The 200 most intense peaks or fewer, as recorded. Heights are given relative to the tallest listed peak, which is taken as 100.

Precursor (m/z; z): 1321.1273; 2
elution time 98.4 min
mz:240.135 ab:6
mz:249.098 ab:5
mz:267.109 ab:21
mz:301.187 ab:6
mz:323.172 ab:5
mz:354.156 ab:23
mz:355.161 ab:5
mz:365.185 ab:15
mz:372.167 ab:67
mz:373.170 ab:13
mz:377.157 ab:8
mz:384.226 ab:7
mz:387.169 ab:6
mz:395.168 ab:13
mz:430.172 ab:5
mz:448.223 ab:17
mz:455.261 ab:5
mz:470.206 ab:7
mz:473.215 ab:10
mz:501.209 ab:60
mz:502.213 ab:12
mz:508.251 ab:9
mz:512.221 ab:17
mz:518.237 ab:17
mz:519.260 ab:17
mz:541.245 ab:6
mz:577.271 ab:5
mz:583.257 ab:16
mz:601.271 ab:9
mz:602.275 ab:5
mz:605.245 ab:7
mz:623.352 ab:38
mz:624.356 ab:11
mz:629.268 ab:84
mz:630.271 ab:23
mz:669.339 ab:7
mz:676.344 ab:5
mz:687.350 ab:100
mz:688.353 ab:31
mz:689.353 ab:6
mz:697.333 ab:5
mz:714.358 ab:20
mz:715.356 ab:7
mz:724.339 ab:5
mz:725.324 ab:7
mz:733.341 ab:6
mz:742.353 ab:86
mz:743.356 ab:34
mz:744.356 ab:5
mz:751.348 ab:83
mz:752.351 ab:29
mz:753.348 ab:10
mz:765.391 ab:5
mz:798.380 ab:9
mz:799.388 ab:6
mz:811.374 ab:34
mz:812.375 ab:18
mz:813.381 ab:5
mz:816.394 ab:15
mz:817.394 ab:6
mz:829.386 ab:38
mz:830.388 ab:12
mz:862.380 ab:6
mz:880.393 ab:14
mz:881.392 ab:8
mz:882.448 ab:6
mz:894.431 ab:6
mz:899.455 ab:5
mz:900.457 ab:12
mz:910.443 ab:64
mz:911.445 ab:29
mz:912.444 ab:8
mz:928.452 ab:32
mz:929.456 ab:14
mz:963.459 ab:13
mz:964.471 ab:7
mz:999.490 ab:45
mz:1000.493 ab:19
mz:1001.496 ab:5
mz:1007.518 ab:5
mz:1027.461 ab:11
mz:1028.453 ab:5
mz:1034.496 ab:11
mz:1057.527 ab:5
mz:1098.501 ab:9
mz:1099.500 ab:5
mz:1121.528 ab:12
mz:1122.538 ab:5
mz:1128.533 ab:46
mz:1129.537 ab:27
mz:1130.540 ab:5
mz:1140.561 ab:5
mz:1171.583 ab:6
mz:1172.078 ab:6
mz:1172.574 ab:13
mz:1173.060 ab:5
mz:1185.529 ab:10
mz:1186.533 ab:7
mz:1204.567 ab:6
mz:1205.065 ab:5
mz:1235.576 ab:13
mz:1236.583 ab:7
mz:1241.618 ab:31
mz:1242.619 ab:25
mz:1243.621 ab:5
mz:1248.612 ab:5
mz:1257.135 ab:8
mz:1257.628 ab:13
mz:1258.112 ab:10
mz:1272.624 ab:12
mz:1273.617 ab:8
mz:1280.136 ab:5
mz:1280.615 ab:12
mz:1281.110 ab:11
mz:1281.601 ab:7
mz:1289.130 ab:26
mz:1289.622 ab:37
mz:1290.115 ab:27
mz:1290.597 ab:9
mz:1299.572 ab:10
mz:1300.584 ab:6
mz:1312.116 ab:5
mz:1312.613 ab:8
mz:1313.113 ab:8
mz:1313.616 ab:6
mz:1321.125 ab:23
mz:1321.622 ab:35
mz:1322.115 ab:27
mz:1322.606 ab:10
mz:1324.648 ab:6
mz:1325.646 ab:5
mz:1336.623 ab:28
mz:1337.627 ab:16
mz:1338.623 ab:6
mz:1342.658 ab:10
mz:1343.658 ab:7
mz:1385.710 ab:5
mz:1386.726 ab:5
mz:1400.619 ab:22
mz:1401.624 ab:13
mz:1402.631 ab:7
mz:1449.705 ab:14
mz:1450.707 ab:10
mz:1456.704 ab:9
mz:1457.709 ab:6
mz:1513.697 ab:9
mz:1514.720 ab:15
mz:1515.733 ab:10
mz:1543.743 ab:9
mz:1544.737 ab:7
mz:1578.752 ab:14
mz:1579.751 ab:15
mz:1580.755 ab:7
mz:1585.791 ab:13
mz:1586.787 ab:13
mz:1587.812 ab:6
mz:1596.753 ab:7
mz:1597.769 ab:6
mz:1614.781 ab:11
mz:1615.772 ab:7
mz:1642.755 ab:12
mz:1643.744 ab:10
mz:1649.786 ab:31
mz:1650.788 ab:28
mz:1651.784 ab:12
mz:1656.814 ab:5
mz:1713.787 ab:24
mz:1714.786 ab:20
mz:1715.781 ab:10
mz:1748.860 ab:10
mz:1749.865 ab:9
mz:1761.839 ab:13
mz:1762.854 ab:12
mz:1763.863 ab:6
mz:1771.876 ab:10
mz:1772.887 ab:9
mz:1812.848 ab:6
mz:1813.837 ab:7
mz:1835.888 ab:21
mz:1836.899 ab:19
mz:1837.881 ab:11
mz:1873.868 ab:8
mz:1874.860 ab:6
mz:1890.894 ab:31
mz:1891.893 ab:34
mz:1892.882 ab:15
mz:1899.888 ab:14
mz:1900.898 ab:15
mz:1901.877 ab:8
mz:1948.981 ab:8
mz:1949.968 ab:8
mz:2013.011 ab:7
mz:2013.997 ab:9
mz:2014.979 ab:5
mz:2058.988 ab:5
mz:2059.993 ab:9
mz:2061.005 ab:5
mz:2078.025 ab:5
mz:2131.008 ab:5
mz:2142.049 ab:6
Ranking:
1. AYHEQLSVAEITNSAFEPASMM[Oxidation]AK	very likely, 95%
Modifications: oxidation on M22 | Chemical formula: C114H177N29O39S2 | Backbone bonds with an ion: 17 of 23 | Stretches of unproven order: A1-H3, P18-A19, S20-M21, M22-K24
What each peak is: int. HE-H2O = 249.098 | int. HE = 267.109 | y3-CH4SO = 301.187 | b3-H2O = 354.156 | b3-H2O isotope = 355.161 | y3 = 365.185 | b3 = 372.167 | b3 isotope = 373.170 | int. HEQ-H2O = 377.157 | int. PASM = 387.169 | int. HEQ = 395.168 | int. YHE = 430.172 | a4 = 473.215 | b4 = 501.209 | b4 isotope = 502.213 | int. HEQL = 508.251 | y5-CH4SO = 519.260 | y5 = 583.257 | a5 = 601.271 | a5 isotope = 602.275 | int. PASMM[Oxidation]A = 605.245 | b5 = 629.268 | b5 isotope = 630.271 | y7-CH4SO = 687.350 | y7-CH4SO isotope = 688.353 | y7-CH4SO 2nd isotope = 689.353 | a6 = 714.358 | a6 isotope = 715.356 | b6-H2O = 724.339 | b6-NH3 = 725.324 | y7-H2O = 733.341 | b6 = 742.353 | b6 isotope = 743.356 | b6 2nd isotope = 744.356 | y7 = 751.348 | y7 isotope = 752.351 | y7 2nd isotope = 753.348 | b7-H2O = 811.374 | b7-H2O isotope = 812.375 | b7-H2O 2nd isotope = 813.381 | y8-CH4SO = 816.394 | y8-CH4SO isotope = 817.394 | b7 = 829.386 | b7 isotope = 830.388 | y8-H2O = 862.380 | y8 = 880.393 | y8 isotope = 881.392 | a8 = 900.457 | b8-H2O = 910.443 | b8-H2O isotope = 911.445 | b8-H2O 2nd isotope = 912.444 | b8 = 928.452 | b8 isotope = 929.456 | y9-CH4SO = 963.459 | y9-CH4SO isotope = 964.471 | b9 = 999.490 | b9 isotope = 1000.493 | b9 2nd isotope = 1001.496 | y9 = 1027.461 | y10-CH4SO = 1034.496 | y10 = 1098.501 | y10 isotope = 1099.500 | y11-CH4SO = 1121.528 | y11-CH4SO isotope = 1122.538 | b10 = 1128.533 | b10 isotope = 1129.537 | b10 2nd isotope = 1130.540 | y11 = 1185.529 | y11 isotope = 1186.533 | y12-CH4SO = 1235.576 | y12-CH4SO isotope = 1236.583 | b11 = 1241.618 | b11 isotope = 1242.619 | b11 2nd isotope = 1243.621 | y12 = 1299.572 | y12 isotope = 1300.584 | p-H2O++ = 1312.116 | p-H2O++ isotope = 1312.613 | p-H2O++ 2nd isotope = 1313.113 | p-H2O++ 3rd isotope = 1313.616 | p++ = 1321.125 | p++ isotope = 1321.622 | p++ 2nd isotope = 1322.115 | p++ 3rd isotope = 1322.606 | b12-H2O = 1324.648 | b12-H2O isotope = 1325.646 | y13-CH4SO = 1336.623 | y13-CH4SO isotope = 1337.627 | y13-CH4SO 2nd isotope = 1338.623 | b12 = 1342.658 | b12 isotope = 1343.658 | y13 = 1400.619 | y13 isotope = 1401.624 | y13 2nd isotope = 1402.631 | y14-CH4SO = 1449.705 | y14-CH4SO isotope = 1450.707 | b13 = 1456.704 | b13 isotope = 1457.709 | y14 = 1513.697 | b14 = 1543.743 | b14 isotope = 1544.737 | y15-CH4SO = 1578.752 | y15-CH4SO isotope = 1579.751 | y15-CH4SO 2nd isotope = 1580.755 | a15 = 1586.787 | b15-H2O = 1596.753 | b15-H2O isotope = 1597.769 | b15 = 1614.781 | b15 isotope = 1615.772 | y15 = 1642.755 | y16-CH4SO = 1649.786 | y16-CH4SO isotope = 1650.788 | y16-CH4SO 2nd isotope = 1651.784 | y16 = 1713.787 | y16 isotope = 1714.786 | y16 2nd isotope = 1715.781 | y17-CH4SO = 1748.860 | y17-CH4SO isotope = 1749.865 | b16 = 1761.839 | b16 isotope = 1762.854 | b16 2nd isotope = 1763.863 | y17 = 1812.848 | y17 isotope = 1813.837 | y18-CH4SO = 1835.888 | y18-CH4SO isotope = 1836.899 | b17-NH3 = 1873.868 | b17-NH3 isotope = 1874.860 | b17 = 1890.894 | b17 isotope = 1891.893 | b17 2nd isotope = 1892.882 | y18 = 1899.888 | y18 isotope = 1900.898 | y19-CH4SO = 1948.981 | y19-CH4SO isotope = 1949.968 | b19 = 2058.988 | b19 isotope = 2059.993 | b19 2nd isotope = 2061.005

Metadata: Proteolysis was carried out with trypsin. Tandem mass spectra were obtained on Q Exactive.